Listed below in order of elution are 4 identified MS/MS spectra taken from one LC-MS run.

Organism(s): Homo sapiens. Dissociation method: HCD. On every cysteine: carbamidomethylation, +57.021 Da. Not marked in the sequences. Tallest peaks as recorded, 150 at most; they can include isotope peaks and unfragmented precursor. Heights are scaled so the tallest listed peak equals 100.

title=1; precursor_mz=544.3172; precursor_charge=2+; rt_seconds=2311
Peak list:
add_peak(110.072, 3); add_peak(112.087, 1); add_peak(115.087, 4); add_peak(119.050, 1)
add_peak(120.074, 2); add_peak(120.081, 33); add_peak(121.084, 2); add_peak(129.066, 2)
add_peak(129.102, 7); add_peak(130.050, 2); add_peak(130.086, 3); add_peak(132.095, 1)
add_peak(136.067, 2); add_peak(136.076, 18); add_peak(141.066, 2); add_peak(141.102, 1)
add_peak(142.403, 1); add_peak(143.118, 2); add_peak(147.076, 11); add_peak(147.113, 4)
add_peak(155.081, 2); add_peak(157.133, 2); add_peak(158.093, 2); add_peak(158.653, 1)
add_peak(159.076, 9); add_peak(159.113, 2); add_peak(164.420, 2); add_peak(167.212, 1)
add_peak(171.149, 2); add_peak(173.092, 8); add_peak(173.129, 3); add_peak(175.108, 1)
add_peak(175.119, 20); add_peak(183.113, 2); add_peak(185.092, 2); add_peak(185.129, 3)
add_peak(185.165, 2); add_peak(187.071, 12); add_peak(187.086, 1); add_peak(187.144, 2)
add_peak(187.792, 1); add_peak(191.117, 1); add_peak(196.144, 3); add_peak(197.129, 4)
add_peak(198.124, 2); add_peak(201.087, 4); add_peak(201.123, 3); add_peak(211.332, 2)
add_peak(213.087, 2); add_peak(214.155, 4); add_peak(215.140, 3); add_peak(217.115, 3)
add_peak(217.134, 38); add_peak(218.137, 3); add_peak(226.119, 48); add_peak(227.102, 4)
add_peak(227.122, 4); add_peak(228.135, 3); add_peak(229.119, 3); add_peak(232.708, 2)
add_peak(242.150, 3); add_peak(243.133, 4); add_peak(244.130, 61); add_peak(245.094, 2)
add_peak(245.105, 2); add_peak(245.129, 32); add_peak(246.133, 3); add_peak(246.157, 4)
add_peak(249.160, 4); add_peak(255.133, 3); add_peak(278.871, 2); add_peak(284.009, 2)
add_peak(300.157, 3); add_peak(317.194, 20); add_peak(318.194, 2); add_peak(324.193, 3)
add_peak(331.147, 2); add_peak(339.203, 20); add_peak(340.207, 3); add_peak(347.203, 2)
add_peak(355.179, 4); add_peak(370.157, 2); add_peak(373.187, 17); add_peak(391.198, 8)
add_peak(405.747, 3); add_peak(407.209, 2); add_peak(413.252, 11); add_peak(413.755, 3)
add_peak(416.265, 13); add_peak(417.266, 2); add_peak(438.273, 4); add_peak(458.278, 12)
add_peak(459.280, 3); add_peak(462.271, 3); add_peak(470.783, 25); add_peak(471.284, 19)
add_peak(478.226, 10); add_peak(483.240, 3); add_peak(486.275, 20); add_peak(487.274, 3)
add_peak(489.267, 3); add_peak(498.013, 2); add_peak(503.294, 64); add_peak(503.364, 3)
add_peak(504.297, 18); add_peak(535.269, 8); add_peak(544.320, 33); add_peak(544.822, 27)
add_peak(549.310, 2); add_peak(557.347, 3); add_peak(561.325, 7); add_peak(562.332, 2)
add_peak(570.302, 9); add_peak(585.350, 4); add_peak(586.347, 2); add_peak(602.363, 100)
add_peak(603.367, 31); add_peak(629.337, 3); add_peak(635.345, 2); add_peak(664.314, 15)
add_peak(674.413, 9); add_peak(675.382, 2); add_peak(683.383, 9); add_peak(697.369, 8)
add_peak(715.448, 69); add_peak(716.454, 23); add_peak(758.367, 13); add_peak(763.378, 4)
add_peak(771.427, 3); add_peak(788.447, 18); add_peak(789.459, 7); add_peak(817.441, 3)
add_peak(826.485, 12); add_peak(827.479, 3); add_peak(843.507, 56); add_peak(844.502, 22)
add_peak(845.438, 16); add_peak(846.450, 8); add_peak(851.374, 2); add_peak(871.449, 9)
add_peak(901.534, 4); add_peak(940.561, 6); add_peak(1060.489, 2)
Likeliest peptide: FPQIVSVAAR
Estimated confidence: confident
Monoisotopic mass: 1086.6186 Da
Share of listed intensity explained: 63%
Interpreted peaks: 602.363 y6, 715.448 y7, 503.294 y5, 843.507 y8, 226.119 int PQ, 217.134 a2, 120.081 immonium F, 544.320 precursor++, 245.129 b2, 603.367 y6 iso1, 544.822 precursor++ iso1, 470.783 y9++, 716.454 y7 iso1, 175.119 y1, 317.194 y3, 339.203 int PQI, 486.275 b4, 471.284 y9++ iso1, 504.297 y5 iso1, 373.187 b3, 416.265 y4, 458.278 a4, 826.485 y8-NH3, 413.252 y8-H2O++, 940.561 y9, 227.122 int PQ iso1, 246.157 y2, 355.179 b3-H2O, 214.155 int QI-CO, 438.273 int PQIV, 218.137 a2 iso1, 459.280 a4 iso1, 462.271 y9-NH3++, 340.207 int PQI iso1, 246.133 b2 iso1, 242.150 int QI, 487.274 b4 iso1, 413.755 y8-H2O++ iso1, 417.266 y4 iso1, 198.124 int PQ-CO, 318.194 y3 iso1, 121.084 immonium F iso1, 158.093 y1-NH3, 112.087 immonium R-NH3

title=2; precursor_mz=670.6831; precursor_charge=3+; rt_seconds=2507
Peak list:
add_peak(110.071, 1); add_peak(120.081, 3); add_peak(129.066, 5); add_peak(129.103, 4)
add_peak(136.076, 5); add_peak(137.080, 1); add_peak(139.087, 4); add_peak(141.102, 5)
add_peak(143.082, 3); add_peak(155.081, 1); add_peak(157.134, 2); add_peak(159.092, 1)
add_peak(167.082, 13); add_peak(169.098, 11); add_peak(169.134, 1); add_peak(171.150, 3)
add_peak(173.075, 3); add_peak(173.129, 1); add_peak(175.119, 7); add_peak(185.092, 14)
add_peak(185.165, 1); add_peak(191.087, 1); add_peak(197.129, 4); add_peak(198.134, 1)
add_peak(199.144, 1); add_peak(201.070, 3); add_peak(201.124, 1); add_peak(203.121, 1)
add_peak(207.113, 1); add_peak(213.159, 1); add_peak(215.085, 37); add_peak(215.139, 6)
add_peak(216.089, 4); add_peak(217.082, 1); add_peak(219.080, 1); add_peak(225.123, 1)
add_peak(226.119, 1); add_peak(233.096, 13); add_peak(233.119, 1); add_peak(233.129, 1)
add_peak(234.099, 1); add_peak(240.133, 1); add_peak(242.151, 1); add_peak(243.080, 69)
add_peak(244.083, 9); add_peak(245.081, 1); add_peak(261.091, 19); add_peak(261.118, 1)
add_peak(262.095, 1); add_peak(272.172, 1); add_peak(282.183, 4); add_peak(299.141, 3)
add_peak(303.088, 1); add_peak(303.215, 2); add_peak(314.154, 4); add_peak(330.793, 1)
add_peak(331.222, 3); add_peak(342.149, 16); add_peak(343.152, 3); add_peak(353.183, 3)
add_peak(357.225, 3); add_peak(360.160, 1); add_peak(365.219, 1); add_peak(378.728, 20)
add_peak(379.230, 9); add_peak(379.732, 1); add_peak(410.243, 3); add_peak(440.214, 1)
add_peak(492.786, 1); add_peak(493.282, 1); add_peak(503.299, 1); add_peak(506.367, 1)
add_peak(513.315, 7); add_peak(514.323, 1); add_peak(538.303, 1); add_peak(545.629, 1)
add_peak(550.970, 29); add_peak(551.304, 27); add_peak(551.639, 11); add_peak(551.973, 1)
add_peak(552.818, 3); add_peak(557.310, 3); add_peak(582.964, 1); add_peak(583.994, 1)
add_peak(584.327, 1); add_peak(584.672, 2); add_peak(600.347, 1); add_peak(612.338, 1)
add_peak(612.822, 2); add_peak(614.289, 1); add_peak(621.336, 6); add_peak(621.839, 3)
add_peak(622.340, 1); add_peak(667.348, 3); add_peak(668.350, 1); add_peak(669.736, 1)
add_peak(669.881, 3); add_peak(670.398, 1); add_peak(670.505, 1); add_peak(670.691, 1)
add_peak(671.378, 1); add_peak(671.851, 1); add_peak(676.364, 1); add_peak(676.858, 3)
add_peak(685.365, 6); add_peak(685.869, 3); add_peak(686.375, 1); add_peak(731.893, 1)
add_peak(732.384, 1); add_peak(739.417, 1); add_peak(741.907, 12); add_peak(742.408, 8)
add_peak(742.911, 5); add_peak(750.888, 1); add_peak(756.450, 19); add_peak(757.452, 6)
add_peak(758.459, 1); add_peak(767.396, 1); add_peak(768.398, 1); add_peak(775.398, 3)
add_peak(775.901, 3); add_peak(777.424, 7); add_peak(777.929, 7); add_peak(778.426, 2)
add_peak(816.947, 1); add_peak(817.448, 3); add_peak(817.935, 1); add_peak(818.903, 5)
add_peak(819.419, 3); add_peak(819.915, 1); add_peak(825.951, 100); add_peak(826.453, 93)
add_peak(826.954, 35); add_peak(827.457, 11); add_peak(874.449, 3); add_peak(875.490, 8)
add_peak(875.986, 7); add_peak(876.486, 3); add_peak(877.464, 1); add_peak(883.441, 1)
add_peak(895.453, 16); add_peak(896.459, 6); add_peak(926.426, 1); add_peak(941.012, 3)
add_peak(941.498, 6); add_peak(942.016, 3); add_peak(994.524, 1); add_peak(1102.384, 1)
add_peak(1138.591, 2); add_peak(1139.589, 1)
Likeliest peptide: [Acetyl]-SMVPALQQELDSRPQLR
Estimated confidence: fairly confident
Monoisotopic mass: 2009.0364 Da
Share of listed intensity explained: 74%
Interpreted peaks: 825.951 y14++, 826.453 y14++ iso1, 243.080 b2-H2O, 826.954 y14++ iso2, 550.970 y14+++, 551.304 y14+++ iso1, 378.728 y6++, 756.450 y6, 261.091 b2, 342.149 b3-H2O, 233.096 a2, 741.907 y12++, 827.457 y14++ iso3, 551.639 y14+++ iso2, 169.098 int PA, 379.230 y6++ iso1, 244.083 b2-H2O iso1, 875.490 y15++, 742.408 y12++ iso1, 513.315 y4, 175.119 y1, 875.986 y15++ iso1, 777.929 y13++ iso1, 777.424 y13++, 621.336 y10++, 757.452 y6 iso1, 685.365 y11++, 141.102 int PA-CO, 742.911 y12++ iso2, 197.129 int VP, 282.183 int PAL, 876.486 y15++ iso2, 667.348 int PALQQE, 685.869 y11++ iso1, 941.012 y16++, 676.858 y11-NH3++, 621.839 y10++ iso1, 817.448 y14-NH3++, 410.243 int PALQ, 343.152 b3-H2O iso1, 557.310 y9++, 778.426 y13++ iso2, 612.822 y10-NH3++, 622.340 y10++ iso2, 739.417 y6-NH3, 584.327 y15+++ iso1, 242.151 int LQ, 676.364 y11-H2O++, 551.973 y14+++ iso3, 583.994 y15+++, 360.160 b3, 492.786 y8++, 816.947 y14-H2O++, 686.375 y11++ iso2, 262.095 b2 iso1, 538.303 int PALQQ, 670.691 precursor+++, 198.134 int VP iso1, 668.350 int PALQQE iso1, 379.732 y6++ iso2, 612.338 y10-H2O++, 226.119 int PQ, 234.099 a2 iso1, 758.459 y6 iso2, 514.323 y4 iso1, 169.134 int VP-CO

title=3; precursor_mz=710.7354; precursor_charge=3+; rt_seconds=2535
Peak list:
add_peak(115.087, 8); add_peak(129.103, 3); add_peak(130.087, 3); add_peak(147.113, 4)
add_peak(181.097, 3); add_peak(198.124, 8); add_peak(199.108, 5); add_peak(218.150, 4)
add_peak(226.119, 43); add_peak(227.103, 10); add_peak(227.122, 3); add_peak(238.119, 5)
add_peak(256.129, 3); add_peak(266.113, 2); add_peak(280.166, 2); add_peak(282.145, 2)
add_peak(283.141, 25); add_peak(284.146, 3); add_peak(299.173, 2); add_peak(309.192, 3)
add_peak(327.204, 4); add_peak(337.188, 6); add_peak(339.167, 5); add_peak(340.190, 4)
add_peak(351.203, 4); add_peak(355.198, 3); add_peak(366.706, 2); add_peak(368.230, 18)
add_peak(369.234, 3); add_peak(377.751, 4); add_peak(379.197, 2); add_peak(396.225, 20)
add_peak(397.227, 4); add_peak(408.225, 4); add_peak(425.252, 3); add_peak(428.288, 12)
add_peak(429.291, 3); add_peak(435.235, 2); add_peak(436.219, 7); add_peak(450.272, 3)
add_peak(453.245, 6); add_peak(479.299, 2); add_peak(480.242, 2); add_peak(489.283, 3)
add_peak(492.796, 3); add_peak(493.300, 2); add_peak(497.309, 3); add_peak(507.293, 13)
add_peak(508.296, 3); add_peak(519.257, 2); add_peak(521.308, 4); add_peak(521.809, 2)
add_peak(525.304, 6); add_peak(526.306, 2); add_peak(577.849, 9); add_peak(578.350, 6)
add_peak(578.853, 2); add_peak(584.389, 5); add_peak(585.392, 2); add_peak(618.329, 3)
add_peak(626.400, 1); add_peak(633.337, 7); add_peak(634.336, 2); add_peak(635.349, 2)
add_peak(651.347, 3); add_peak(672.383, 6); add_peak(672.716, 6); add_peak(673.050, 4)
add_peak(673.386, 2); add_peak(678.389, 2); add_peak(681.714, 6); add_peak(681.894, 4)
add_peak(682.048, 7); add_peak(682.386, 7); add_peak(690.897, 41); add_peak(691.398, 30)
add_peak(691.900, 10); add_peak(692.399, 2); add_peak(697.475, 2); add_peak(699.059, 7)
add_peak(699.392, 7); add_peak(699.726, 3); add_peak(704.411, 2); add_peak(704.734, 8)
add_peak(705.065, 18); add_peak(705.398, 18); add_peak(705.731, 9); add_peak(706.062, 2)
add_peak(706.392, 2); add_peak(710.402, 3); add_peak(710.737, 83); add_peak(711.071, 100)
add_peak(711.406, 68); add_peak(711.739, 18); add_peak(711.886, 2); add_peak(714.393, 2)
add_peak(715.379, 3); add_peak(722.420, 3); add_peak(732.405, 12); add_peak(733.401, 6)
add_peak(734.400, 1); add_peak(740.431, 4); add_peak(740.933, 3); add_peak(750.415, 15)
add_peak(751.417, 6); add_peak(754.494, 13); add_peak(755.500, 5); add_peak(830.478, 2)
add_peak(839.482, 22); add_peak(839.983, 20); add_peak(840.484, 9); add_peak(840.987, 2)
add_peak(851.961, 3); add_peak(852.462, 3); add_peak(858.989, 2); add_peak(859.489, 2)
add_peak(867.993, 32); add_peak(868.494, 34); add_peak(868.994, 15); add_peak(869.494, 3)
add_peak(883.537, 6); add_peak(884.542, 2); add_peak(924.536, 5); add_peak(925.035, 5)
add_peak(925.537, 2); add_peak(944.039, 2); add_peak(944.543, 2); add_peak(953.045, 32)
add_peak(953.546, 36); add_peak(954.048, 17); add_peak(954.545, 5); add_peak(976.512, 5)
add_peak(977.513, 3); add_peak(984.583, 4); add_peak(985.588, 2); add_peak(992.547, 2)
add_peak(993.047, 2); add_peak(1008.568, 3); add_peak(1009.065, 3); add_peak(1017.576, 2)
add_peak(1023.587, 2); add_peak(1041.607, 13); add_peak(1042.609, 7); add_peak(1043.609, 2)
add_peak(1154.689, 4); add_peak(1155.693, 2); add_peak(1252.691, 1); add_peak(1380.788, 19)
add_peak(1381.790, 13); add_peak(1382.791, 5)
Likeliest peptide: PQGLGPTVPELGTEGLRPLAK
Estimated confidence: confident
Monoisotopic mass: 2129.1845 Da
Share of listed intensity explained: 87%
Interpreted peaks: 711.071 precursor+++ iso1, 710.737 precursor+++, 711.406 precursor+++ iso2, 226.119 b2, 690.897 y13++, 953.546 y19++ iso1, 868.494 y17++ iso1, 953.045 y19++, 867.993 y17++, 691.398 y13++ iso1, 283.141 b3, 839.482 y16++, 396.225 b4, 839.983 y16++ iso1, 1380.788 y13, 711.739 precursor+++ iso3, 705.065 precursor-NH3+++, 705.398 precursor-NH3+++ iso1, 368.230 a4, 954.048 y19++ iso2, 868.994 y17++ iso2, 750.415 b8, 1381.790 y13 iso1, 1041.607 y10, 754.494 y7, 428.288 y4, 732.405 b8-H2O, 691.900 y13++ iso2, 227.103 int PE, 577.849 y11++, 705.731 precursor-NH3+++ iso2, 840.484 y16++ iso2, 704.734 precursor-H2O+++, 198.124 a2, 436.219 b5-NH3, 1042.609 y10 iso1, 633.337 b7-H2O, 751.417 b8 iso1, 453.245 b5, 578.350 y11++ iso1, 883.537 y8, 584.389 y5, 954.545 y19++ iso3, 976.512 b10, 238.119 int GPT-H2O, 924.536 y18++, 1382.791 y13 iso2, 755.500 y7 iso1, 925.035 y18++ iso1, 199.108 int PT, 340.190 int PEL, 147.113 y1, 984.583 y9, 740.431 y14++, 1154.689 y11, 521.308 y10++, 681.894 y13-H2O++, 397.227 b4 iso1, 377.751 y7++, 218.150 y2, 227.122 b2 iso1, 425.252 a5, 722.420 a8, 181.097 int PT-H2O, 740.933 y14++ iso1, 869.494 y17++ iso3, 1008.568 y20-NH3++, 851.961 b17++, 492.796 y9++, 369.234 a4 iso1, 130.087 y1-NH3, 256.129 int GPT, 977.513 b10 iso1, 284.146 b3 iso1, 129.103 y1-H2O, 651.347 b7, 355.198 int GPTV, 852.462 b17++ iso1, 1009.065 y20-NH3++ iso1, 429.291 y4 iso1, 634.336 b7-H2O iso1, 706.062 precursor-NH3+++ iso3, 925.537 y18++ iso2, 299.173 int QGL, 1155.693 y11 iso1, 859.489 y17-H2O++ iso1, 884.542 y8 iso1, 521.809 y10++ iso1, 692.399 y13++ iso3, 697.475 y6, 985.588 y9 iso1, 858.989 y17-H2O++, 944.543 y19-H2O++ iso1, 435.235 b5-H2O, 840.987 y16++ iso3, 993.047 b20++ iso1, 578.853 y11++ iso2, 678.389 y20+++, 493.300 y9++ iso1, 944.039 y19-H2O++, 1023.587 y10-H2O, 1043.609 y10 iso2, 379.197 b4-NH3, 992.547 b20++, 585.392 y5 iso1, 266.113 b3-NH3, 830.478 y16-H2O++

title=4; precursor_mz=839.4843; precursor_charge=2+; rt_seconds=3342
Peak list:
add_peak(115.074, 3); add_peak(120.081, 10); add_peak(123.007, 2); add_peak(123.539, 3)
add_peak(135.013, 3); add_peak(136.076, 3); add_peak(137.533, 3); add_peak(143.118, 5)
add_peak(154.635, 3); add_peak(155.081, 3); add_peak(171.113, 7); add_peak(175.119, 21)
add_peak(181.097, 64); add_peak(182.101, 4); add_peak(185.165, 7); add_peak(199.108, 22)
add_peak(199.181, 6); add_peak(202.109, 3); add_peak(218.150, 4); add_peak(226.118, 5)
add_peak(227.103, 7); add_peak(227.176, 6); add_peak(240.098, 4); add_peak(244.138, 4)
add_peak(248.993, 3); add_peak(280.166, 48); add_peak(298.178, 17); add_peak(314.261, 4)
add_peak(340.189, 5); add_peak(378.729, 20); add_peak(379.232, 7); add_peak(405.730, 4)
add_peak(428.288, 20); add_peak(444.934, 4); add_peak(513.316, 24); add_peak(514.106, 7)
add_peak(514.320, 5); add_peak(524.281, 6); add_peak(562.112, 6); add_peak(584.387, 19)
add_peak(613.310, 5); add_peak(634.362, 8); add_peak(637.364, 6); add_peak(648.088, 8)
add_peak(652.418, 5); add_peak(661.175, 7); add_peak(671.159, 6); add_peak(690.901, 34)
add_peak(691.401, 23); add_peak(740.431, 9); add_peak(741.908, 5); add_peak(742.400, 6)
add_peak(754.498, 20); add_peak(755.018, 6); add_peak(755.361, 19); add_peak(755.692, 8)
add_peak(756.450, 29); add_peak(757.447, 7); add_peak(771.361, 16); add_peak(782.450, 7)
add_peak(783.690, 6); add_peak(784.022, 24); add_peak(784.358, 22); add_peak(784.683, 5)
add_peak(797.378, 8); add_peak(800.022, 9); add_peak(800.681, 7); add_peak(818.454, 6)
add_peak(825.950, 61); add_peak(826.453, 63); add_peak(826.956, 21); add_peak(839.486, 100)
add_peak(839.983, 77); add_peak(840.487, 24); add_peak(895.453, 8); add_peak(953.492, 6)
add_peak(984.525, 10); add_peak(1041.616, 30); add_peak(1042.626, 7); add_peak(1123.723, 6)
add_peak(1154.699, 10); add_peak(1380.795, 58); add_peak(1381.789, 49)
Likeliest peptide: PTVPELGTEGLRPLAK
Estimated confidence: confident
Monoisotopic mass: 1676.9461 Da
Share of listed intensity explained: 54%
Interpreted peaks: 839.486 precursor++, 839.983 precursor++ iso1, 181.097 b2-H2O, 1380.795 y13, 1381.789 y13 iso1, 280.166 b3-H2O, 690.901 y13++, 1041.616 y10, 840.487 precursor++ iso2, 691.401 y13++ iso1, 199.108 b2, 754.498 y7, 428.288 y4, 584.387 y5, 298.178 b3, 1154.699 y11, 740.431 y14++, 227.103 int PE, 782.450 y15-NH3++, 171.113 a2, 1042.626 y10 iso1, 637.364 b6, 524.281 b5, 340.189 int PEL, 182.101 b2-H2O iso1, 218.150 y2